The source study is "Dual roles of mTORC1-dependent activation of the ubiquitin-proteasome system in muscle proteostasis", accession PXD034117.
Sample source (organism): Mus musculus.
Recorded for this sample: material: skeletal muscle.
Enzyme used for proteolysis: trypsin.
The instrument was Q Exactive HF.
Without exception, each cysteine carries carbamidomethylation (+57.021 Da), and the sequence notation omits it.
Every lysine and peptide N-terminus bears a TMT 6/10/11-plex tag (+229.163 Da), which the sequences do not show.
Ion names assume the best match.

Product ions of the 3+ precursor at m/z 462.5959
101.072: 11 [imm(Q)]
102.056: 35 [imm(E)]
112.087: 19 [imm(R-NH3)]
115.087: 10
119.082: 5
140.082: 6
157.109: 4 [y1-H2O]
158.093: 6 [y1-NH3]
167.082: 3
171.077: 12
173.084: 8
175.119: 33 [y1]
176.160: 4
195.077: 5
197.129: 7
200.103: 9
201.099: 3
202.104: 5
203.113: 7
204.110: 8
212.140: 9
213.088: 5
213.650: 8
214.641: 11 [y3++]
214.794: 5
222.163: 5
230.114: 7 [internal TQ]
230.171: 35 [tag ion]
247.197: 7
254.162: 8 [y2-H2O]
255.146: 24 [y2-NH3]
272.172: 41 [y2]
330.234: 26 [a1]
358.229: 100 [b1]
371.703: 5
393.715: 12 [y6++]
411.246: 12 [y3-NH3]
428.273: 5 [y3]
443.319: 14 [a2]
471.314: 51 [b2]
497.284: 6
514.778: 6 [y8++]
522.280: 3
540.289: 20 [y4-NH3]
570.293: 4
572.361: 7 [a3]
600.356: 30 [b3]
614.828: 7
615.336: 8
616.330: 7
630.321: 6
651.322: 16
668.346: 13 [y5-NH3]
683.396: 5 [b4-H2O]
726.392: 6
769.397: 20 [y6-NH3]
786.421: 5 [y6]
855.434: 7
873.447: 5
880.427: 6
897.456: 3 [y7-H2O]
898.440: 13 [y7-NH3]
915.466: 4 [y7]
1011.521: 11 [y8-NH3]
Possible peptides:
#1 QIETQERPR [99%]
Modified residues: only the fixed ones | Formula: C55[13C]4H101N18[15N]O19 | Calculated monoisotopic mass: 1384.7626 Da | Precursor mass error: +2.4 ppm | Intensity explained: 73% | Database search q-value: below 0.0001 | Source protein: Spectrin beta chain, erythrocytic (Sptb, P15508) | Residues: 1916-1924 | Organism: Mus musculus | Observed mass: 1384.766 Da | Residues whose order the peaks leave open: T4-E6